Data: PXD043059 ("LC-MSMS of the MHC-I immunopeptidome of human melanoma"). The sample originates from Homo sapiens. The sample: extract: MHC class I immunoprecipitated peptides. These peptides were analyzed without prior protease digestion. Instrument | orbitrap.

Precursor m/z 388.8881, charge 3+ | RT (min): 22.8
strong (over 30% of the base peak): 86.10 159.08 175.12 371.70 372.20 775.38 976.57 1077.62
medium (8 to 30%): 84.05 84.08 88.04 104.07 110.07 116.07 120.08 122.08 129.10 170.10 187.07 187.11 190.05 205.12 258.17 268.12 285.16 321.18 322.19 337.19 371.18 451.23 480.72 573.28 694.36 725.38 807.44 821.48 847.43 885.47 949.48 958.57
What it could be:
#1 STQRIKEFR [very high]
PTMs: none
Calculated mass: 1163.6411 Da
Precursor error: +1.2 ppm
Matched intensity: 30%
Cleavages seen: 5 of 8
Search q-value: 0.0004
Protein: KN motif and ankyrin repeat domain-containing protein 1 (KANK1, Q14678)
Species: Homo sapiens
Neutral mass: 1163.642 Da
Order taken from the database: Q3-K6
Peak annotations: 84.05 is imm. E-H2O, 84.08 is imm. K-NH3, 86.10 is imm. L/I, 120.08 is imm. F, 175.12 is y1, 285.16 is b5-NH3++, 322.19 is y2, 451.23 is y3, 958.57 is y7-H2O, 976.57 is y7, 1077.62 is y8